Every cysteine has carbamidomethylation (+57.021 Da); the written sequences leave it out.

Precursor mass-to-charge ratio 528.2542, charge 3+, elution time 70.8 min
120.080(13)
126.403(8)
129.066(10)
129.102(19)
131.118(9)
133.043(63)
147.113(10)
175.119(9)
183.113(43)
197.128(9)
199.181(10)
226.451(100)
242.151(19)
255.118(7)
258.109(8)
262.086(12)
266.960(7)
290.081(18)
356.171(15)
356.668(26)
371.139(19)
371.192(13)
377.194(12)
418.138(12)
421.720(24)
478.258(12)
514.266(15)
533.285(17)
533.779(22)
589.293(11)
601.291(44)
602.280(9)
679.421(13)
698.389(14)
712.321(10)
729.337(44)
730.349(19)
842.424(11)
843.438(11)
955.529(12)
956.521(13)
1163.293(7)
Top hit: [Gln->pyro-Glu]-QVCEQLIQSHMAR (confidence 99%)
Mass error: +1.0 ppm | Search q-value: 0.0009 | Protein: Collagen alpha-1(XIV) chain (COL14A1, Q05707) | Position in protein: 1622-1634 | Organism: Homo sapiens | Observed mass: 1581.741 Da
Peak assignments:
175.119 y1
377.194 y3
601.291 y5
729.337 y6
842.424 y7
421.720 y7²⁺
955.529 y8
478.258 y8²⁺
371.139 b3
712.321 y6-NH3
356.171 y6-H2O²⁺
356.668 y6-NH3²⁺
533.285 y9-H2O²⁺
533.779 y9-NH3²⁺
183.113 a2
242.151 internal QL
258.109 internal EQ
262.086 internal CE-CO
290.081 internal CE
371.192 internal EQL
418.138 internal CEQ
133.043 immonium C(cam)

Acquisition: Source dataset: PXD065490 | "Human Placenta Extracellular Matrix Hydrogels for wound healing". The material is from Homo sapiens. Sample details: material: decellularized placental extracellular matrix. The enzyme used for digestion was trypsin. Instrument = Orbitrap Exploris 480.